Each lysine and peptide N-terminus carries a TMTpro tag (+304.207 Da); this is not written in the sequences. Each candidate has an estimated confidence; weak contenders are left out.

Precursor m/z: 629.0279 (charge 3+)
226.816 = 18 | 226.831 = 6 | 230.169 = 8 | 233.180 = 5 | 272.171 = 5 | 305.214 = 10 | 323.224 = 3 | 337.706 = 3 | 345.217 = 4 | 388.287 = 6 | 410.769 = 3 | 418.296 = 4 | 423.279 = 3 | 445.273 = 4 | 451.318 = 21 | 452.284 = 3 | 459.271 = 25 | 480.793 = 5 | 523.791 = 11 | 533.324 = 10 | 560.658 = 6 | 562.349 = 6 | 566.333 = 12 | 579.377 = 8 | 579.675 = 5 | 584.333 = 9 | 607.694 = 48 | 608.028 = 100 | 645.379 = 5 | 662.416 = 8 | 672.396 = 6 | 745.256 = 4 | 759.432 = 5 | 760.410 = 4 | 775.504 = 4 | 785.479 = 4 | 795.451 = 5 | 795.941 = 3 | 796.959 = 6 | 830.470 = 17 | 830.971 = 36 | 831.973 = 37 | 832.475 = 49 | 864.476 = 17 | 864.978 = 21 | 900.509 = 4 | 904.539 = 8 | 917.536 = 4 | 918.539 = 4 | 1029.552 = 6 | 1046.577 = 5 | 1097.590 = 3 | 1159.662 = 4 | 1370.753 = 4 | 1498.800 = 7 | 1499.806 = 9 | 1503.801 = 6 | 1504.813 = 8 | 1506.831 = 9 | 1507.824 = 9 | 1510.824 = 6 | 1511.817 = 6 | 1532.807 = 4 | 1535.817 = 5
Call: LDRIDELM[Oxidation]QK
P(correct): 99%
Modifications: oxidation on M8; Calculated mass: 1884.0636 Da; Mass error: -0.9 ppm; Matched intensity: 44%; Bonds covered: 8 of 9; Observed mass: 1884.062 Da; Stretches of unproven order: I4-D5
Peak identities:
608.028: precursor-CH4SO+++ iso1
607.694: precursor-CH4SO+++
459.271: b5++
451.318: y1
523.791: b6++
305.214: intact tag
533.324: b2
662.416: y3-CH4SO
904.539: y5-CH4SO
579.377: y2
672.396: b3-NH3
562.349: y2-NH3
1029.552: b6-NH3
1046.577: b6
785.479: b4-NH3
900.509: b5-NH3
418.296: b1
918.539: b5 iso1
1159.662: b7
917.536: b5
345.217: b3++
1370.753: b9-CH4SO

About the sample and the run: Protease used: trypsin. Acquired on Orbitrap Fusion Lumos.